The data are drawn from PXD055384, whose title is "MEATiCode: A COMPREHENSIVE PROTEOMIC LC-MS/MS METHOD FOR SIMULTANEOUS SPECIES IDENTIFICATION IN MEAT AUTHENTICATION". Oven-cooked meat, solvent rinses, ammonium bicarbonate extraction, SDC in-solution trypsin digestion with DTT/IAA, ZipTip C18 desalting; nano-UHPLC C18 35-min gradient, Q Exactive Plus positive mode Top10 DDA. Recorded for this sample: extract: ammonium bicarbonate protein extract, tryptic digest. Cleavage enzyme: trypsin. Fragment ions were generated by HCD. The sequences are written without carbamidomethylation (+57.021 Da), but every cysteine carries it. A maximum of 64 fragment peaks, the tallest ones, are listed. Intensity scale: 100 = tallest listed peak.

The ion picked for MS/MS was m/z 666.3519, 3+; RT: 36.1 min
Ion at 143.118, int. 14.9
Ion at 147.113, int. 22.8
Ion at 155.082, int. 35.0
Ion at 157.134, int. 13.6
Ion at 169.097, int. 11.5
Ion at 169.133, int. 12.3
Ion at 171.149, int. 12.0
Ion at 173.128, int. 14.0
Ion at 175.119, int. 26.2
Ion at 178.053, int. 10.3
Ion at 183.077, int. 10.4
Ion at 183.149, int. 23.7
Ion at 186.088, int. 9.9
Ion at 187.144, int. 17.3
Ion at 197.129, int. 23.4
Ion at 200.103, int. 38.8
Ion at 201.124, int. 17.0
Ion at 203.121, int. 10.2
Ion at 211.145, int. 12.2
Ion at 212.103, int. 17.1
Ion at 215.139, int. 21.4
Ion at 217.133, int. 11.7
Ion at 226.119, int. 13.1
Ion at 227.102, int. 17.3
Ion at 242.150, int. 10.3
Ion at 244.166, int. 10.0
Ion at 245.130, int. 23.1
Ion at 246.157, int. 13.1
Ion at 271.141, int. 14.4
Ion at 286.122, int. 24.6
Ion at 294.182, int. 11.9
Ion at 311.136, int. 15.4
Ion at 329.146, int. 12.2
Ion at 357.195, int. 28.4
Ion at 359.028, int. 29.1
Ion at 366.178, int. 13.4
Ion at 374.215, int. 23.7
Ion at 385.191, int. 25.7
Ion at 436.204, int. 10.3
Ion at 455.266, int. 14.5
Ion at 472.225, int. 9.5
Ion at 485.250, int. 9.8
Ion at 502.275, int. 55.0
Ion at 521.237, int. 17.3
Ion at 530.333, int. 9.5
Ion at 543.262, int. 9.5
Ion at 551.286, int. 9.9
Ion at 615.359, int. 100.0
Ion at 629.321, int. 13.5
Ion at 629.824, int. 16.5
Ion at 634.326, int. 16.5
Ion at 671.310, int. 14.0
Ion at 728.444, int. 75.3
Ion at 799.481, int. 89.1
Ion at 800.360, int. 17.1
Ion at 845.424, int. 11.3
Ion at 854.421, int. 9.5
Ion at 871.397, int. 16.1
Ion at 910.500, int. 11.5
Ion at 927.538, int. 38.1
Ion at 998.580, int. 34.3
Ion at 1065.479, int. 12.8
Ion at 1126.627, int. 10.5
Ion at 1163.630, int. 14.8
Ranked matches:
1. GPMVSAQEAQAQAILQQAR: fairly high
Modifications: none
Calculated monoisotopic mass: 1996.0160 Da
Precursor mass error: +8.9 ppm
Precursor neutral mass: 1996.034 Da
Annotated peaks: y(5) = 615.359, y(7) = 799.481, y(6) = 728.444, y(4) = 502.275, int. AQ = 200.103, y(8) = 927.538, b(2) = 155.082, y(9) = 998.580, a(4) = 357.195, y(1) = 175.119, b(4) = 385.191, b(3) = 286.122, y(3) = 374.215, b(8) = 800.360, b(9) = 871.397, int. AQE-18 = 311.136, int. AQA = 271.141, y(2) = 246.157, int. AQE = 329.146, y(10) = 1126.627, int. LQ = 242.150, y(4)-17 = 485.250, b(5) = 472.225, b(6) = 543.262